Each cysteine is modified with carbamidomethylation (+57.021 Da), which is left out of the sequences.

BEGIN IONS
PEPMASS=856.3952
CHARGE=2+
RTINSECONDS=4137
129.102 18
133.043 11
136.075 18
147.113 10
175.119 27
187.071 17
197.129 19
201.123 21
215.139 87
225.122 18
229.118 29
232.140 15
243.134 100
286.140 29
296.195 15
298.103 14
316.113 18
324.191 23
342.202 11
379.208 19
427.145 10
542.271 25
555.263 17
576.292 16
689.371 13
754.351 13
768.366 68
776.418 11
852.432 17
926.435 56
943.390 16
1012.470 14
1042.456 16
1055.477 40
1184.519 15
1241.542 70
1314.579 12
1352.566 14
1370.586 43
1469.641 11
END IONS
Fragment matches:
m/z 175.119: y(1) +R
m/z 232.140: y(2) +G
m/z 379.208: y(3) +F
m/z 542.271: y(4) +Y
m/z 768.366: y(6) +PE
m/z 926.435: y(8) +AS
m/z 1055.477: y(9) +E
m/z 1184.519: y(10) +E
m/z 1241.542: y(11) +G
m/z 1370.586: y(12) +T[Formyl]
m/z 1469.641: y(13) +V
m/z 243.134: b(2) +EL
m/z 342.202: b(3) +V
m/z 1352.566: y(12)-H2O
m/z 225.122: b(2)-H2O
m/z 324.191: b(3)-H2O
m/z 215.139: a(2)
m/z 187.071: internal T[Formyl]G
m/z 201.123: internal VT[Formyl]-CO
m/z 229.118: internal VT[Formyl]
m/z 286.140: internal VT[Formyl]G
m/z 298.103: internal T[Formyl]GE-H2O
m/z 316.113: internal T[Formyl]GE
m/z 136.075: imm Y
Candidates, best first:
#1 ELVT[Formyl]GEEASPEYFGR (confidence 90%)
PTMs: formylation on T4; Theoretical neutral mass: 1710.7737 Da; Explained intensity: 78%; Cleavages seen: 11 of 14; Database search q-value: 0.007; Measured neutral mass: 1710.776 Da

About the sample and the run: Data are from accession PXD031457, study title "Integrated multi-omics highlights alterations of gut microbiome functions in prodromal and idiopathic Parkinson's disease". Sample details: organism: human gut metagenome; material: feces. The enzyme used for digestion was trypsin. Mass spectrometer used: Q Exactive HF.